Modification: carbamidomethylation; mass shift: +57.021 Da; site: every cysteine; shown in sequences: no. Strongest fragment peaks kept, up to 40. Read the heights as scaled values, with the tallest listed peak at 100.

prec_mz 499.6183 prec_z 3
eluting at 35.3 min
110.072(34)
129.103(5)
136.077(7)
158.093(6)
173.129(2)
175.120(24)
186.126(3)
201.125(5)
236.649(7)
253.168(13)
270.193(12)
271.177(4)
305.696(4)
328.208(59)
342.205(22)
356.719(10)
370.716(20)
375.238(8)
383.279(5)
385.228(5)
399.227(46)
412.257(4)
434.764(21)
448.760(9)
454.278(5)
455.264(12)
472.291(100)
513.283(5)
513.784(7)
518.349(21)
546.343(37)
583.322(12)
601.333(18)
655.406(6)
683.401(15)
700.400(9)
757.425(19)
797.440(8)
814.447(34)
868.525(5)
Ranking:
1. LRIYHGGVEPSLR [almost certain, 99%]
Precursor error: +4.8 ppm; Explained intensity: 81%; Bonds covered: 10 of 12; Protein: TBC1 domain family member 25 (TBC1D25, Q3MII6); Location: 222-234; Protein's organism: Homo sapiens
Explained peaks: imm H at 110.072, imm Y at 136.077, y1-17 at 158.093, internal SL-28 at 173.129, y1 at 175.120, internal SL at 201.125, y4^2 at 236.649, b2-17 at 253.168, b2 at 270.193, y2-17 at 271.177, b5^2 at 342.205, b6^2 at 370.716, y3 at 375.238, b3 at 383.279, b7^2 at 399.227, b8^2 at 448.760, y4-18 at 454.278, y4-17 at 455.264, y4 at 472.291, b9^2 at 513.283, a4 at 518.349, b4 at 546.343, y5-18 at 583.322, y5 at 601.333, a5 at 655.406, b5 at 683.401, y6 at 700.400, y7 at 757.425, b7 at 797.440, y8 at 814.447

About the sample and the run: This one is from Homo sapiens. enzyme=trypsin. The fragments were produced by HCD.